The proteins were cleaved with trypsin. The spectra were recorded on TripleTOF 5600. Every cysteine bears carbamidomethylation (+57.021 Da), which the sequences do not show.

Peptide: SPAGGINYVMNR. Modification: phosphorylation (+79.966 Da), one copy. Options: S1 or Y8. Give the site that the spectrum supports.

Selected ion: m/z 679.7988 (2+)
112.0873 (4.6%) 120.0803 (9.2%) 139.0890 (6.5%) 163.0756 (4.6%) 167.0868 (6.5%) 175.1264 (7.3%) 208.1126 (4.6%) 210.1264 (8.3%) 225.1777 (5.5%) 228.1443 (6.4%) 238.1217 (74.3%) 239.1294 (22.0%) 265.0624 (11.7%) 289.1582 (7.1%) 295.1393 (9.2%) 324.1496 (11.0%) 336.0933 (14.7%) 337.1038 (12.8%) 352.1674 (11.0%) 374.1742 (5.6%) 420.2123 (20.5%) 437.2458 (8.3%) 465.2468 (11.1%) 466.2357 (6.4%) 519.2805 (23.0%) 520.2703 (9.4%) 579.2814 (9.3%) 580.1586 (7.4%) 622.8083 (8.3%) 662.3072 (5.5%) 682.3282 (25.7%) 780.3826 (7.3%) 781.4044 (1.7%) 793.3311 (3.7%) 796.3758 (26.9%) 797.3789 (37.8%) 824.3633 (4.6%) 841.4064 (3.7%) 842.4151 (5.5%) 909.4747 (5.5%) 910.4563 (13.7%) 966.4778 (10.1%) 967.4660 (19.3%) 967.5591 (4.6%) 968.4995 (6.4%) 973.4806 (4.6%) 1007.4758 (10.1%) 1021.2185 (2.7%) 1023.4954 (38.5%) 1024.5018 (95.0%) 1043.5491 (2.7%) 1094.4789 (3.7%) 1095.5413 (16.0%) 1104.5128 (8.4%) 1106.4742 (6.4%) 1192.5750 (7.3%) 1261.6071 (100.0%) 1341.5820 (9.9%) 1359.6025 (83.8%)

Putting the modification on S1 matches y_5 at 682.3282, y_6 at 796.3758 and y_9 at 1023.4954; putting it on Y8 does not. It sits on S1: S[+79.9663]PAGGINYVMNR.

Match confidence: 0.99
Annotation: 112.0873 imm(R-NH3); 238.1217 b_3-H3PO4; 265.0624 b_2; 289.1582 y_2; 295.1393 b_4-H3PO4; 336.0933 b_3; 352.1674 b_5-H3PO4; 465.2468 b_6-H3PO4; 519.2805 y_4; 579.2814 b_7-H3PO4; 682.3282 y_5; 796.3758 y_6; 841.4064 b_9-H3PO4; 909.4747 y_7; 966.4778 y_8; 1023.4954 y_9